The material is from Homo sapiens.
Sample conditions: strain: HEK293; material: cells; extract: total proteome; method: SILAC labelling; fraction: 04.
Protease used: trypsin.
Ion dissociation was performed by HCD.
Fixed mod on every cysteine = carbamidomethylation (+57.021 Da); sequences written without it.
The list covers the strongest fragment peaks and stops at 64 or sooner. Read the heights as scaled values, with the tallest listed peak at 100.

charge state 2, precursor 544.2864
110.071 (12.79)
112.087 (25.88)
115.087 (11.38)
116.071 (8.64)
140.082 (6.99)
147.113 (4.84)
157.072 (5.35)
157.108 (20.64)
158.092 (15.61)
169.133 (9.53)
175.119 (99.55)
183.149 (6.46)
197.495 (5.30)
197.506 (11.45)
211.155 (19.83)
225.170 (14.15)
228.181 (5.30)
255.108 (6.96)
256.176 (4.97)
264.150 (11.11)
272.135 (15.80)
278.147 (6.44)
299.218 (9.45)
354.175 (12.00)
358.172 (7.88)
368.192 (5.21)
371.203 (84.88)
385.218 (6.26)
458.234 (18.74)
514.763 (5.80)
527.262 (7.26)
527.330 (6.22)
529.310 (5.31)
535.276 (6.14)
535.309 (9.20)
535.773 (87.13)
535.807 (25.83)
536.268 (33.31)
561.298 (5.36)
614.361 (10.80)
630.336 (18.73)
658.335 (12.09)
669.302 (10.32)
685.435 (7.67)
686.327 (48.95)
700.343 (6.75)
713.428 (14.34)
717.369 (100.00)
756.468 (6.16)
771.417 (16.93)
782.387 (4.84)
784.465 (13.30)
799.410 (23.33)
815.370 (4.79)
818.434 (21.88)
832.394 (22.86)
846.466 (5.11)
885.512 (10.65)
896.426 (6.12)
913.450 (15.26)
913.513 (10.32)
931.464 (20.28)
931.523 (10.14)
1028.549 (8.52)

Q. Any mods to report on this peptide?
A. Negative.

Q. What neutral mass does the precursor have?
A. Using (m/z − 1.00728) × 2, the mass is 1086.558 Da.

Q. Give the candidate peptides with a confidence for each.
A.
  RVDSPMLNR, 99%

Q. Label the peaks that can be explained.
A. 112.087 [Imm-R-NH3], 157.108 [y1-H2O], 158.092 [y1-NH3], 175.119 [y1], 228.181 [a2], 256.176 [b2], 272.135 [y2-NH3], 278.147 [b5++], 354.175 [b3-NH3], 371.203 [b3], 385.218 [y3-NH3], 458.234 [b4], 535.276 [parent-H2O++], 535.773 [parent-NH3++], 630.336 [y5], 658.335 [a6], 669.302 [b6-NH3], 686.327 [b6], 700.343 [y6-NH3], 717.369 [y6], 771.417 [a7], 782.387 [b7-NH3], 799.410 [b7], 815.370 [y7-NH3], 832.394 [y7], 896.426 [b8-NH3], 913.450 [b8], 931.464 [y8]

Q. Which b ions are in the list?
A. b2, b3, b4, b5, b6, b7 and b8.

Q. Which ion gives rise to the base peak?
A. m/z: 717.369 | Ion: y6 | Description: the last 6 residues (SPMLNR), charge 1+

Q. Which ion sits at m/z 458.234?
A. m/z: 458.234 | Ion: b4 | Description: the first 4 residues (RVDS), charge 1+